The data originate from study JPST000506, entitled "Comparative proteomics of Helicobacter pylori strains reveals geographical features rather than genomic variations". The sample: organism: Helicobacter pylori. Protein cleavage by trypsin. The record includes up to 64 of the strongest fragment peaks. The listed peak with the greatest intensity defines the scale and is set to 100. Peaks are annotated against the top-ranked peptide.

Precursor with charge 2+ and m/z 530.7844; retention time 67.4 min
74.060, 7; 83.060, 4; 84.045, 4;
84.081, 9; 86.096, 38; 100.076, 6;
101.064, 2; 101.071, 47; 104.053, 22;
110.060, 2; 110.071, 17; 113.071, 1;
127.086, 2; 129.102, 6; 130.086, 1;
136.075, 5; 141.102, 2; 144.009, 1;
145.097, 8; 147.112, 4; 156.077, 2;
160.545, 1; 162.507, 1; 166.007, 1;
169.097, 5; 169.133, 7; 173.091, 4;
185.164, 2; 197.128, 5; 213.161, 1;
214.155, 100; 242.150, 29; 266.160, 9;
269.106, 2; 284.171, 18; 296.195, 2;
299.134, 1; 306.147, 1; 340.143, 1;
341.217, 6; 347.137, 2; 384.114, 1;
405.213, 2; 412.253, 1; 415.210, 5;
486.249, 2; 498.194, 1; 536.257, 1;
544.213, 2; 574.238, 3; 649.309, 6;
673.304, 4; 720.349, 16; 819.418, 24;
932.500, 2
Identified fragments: y1 147.112, y2 284.171, y3 415.210, y4 486.249, y5 649.309, y6 720.349, y7 819.418, y8 932.500, b2 242.150, b3 341.217, b4 412.253, y1-H2O 129.102, y1-NH3 130.086, y2-H2O 266.160, a1 101.071, a2 214.155, internal-LV-CO 185.164, internal-LV 213.161, internal-MH 269.106, internal-AMH 340.143, internal-VAYA 405.213, immonium K-NH3 84.081, immonium L/I 86.096, immonium M 104.053, immonium H 110.071, immonium Y 136.075
Proposed peptide: (cam)-ALVAYAMHK 0.85
Intensity explained: 81%
Cleavages seen: 8 of 8
From protein: Large ribosomal subunit protein uL3 (rplC, P56031)
Residues: 39-47
Stretches of unproven order: none